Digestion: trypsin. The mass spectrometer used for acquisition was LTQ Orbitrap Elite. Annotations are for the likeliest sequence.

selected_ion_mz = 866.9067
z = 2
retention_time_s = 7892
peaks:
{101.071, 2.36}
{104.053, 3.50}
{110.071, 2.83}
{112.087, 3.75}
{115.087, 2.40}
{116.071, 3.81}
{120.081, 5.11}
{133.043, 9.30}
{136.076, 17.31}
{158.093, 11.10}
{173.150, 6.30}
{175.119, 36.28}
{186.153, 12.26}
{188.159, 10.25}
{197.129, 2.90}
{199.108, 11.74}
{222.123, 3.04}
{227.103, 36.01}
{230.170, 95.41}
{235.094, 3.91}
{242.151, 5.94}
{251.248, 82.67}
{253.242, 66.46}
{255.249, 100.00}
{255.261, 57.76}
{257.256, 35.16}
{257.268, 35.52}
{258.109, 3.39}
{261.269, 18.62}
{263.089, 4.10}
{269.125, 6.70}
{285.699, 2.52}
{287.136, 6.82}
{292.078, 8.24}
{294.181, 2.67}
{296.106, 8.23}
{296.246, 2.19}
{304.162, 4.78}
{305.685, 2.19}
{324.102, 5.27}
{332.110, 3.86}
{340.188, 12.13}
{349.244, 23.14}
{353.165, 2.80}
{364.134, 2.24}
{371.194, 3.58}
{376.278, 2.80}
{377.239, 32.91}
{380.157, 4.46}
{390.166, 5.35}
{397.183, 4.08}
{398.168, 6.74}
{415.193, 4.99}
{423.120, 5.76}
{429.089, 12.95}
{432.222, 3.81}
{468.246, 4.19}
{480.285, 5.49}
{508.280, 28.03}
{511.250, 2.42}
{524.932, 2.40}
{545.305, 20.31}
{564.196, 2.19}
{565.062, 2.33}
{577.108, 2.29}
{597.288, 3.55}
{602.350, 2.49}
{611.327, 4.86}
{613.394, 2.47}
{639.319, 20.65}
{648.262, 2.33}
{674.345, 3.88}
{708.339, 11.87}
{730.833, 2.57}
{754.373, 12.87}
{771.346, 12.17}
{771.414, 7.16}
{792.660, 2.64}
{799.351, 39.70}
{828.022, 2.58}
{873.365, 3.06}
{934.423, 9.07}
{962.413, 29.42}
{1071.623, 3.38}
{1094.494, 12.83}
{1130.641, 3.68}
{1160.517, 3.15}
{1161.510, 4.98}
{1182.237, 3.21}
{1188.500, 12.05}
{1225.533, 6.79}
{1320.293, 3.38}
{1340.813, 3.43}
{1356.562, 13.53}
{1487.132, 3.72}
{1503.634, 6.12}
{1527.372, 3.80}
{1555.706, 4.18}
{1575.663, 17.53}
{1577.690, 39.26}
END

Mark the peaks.
175.119 -> y1, 304.162 -> y2, 432.222 -> y3, 545.305 -> y4, 674.345 -> y5, 1094.494 -> y8, 1225.533 -> y9, 377.239 -> b1, 508.280 -> b2, 639.319 -> b3, 799.351 -> b4, 962.413 -> b5, 1188.500 -> b7, 158.093 -> y1-NH3, 287.136 -> y2-NH3, 415.193 -> y3-NH3, 754.373 -> y6-NH3, 349.244 -> a1, 480.285 -> a2, 611.327 -> a3, 934.423 -> a5, 1160.517 -> a7, 340.188 -> int(PEI), 371.194 -> int(EIQ), 390.166 -> int(YPE), 423.120 -> int(MMC[+57.0215]), 468.246 -> int(PEIQ), 597.288 -> int(PEIQE), 101.071 -> Q immonium, 104.053 -> M immonium, 112.087 -> R-NH3 immonium, 120.081 -> F immonium, 133.043 -> C(cam) immonium, 136.076 -> Y immonium, 230.170 -> cleaved tag

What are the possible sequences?
[+229.1629]-FMMC[+57.0215]YPEIQER
Confidence: very strong
Alternative assignments: none

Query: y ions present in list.
y1, y2, y3, y4, y5, y8 and y9.

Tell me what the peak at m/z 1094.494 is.
Ion: y8. m/z: 1094.494. Corresponds to the last 8 residues (CYPEIQER), charge 1+.

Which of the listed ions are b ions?
b1, b2, b3, b4, b5 and b7.

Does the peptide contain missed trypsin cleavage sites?
No site was missed.